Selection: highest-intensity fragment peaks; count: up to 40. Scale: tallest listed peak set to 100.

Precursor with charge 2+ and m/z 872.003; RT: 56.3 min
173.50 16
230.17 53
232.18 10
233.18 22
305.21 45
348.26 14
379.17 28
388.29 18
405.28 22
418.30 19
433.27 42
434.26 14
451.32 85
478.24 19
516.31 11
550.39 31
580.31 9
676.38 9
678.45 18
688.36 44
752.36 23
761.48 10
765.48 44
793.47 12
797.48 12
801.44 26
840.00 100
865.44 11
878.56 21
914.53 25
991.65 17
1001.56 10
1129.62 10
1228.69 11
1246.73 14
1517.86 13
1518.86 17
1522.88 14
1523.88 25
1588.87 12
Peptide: (tmtpro)-QM(ox)GDILSQVK(tmtpro) [confident]
Molecular formula: C63[13C]14H133N15[15N]4O23S; Calculated mass: 1741.9894 Da; Intensity explained: 65%; Bonds covered: 8 of 9; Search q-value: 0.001; Organism: Rattus norvegicus; Stretches of unproven order: G3-D4
Peak identities:
840.00 p-CH4SO++
451.32 y1
305.21 whole tag
765.48 y4
688.36 b4-CH4SO
433.27 b1
550.39 y2
801.44 b5-CH4SO
914.53 b6-CH4SO
752.36 b4
405.28 a1
878.56 y5
678.45 y3
991.65 y6
1246.73 y9-CH4SO
1228.69 b9-CH4SO
865.44 b5
516.31 b2-CH4SO
1129.62 b8-CH4SO
1001.56 b7-CH4SO
580.31 b2

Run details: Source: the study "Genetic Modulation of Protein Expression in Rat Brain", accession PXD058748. Sampled organism(s): Rattus norvegicus. Experimental condition: material: whole brain. Proteolysis was carried out with trypsin. Spectra were recorded on Orbitrap Fusion using HCD fragmentation.